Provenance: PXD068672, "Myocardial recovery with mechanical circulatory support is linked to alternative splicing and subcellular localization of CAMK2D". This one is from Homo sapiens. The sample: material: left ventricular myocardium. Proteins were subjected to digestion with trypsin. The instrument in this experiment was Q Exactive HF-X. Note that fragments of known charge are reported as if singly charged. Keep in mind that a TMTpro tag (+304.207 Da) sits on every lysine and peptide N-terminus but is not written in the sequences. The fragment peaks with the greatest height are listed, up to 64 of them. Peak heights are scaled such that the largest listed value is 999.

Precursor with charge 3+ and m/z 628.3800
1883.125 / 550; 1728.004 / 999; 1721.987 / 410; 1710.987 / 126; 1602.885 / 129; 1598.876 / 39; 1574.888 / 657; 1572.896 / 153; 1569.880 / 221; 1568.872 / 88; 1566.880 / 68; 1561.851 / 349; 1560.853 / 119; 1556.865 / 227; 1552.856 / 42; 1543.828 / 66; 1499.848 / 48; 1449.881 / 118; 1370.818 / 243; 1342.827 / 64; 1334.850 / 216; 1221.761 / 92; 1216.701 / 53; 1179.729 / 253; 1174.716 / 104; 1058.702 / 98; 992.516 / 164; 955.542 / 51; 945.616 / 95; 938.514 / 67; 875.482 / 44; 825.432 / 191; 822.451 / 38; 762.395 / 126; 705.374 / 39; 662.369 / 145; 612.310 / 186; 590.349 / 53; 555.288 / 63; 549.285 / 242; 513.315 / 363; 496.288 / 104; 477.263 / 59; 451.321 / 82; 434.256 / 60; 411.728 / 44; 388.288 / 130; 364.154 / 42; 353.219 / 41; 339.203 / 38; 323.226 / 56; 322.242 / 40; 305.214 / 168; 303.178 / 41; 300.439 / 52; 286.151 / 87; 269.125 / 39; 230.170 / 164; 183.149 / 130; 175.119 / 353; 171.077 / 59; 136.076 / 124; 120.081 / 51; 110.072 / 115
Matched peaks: 136.076 -> Y immonium, 175.119 -> y1, 286.151 -> y2-NH3, 303.178 -> y2, 305.214 -> whole tag, 339.203 -> int PIQ, 434.256 -> b1, 496.288 -> y4-NH3, 513.315 -> y4, 549.285 -> b2, 662.369 -> b3, 825.432 -> b4, 938.514 -> b5, 945.616 -> y5, 1058.702 -> y6, 1221.761 -> y7, 1334.850 -> y8, 1342.827 -> a6, 1370.818 -> b6, 1449.881 -> y9, 1883.125 -> prec
Suggested sequence: EDLYLKPIQR
Confidence in the match: 99%
Molecular formula: C74[13C]14H145N17[15N]4O23
Calculated mass: 1882.1173 Da
Explained intensity: 36%
Bonds covered: 8 of 9
Protein: Elongation factor 2 (EEF2, P13639)
Residues: 440-449
Taxon: Homo sapiens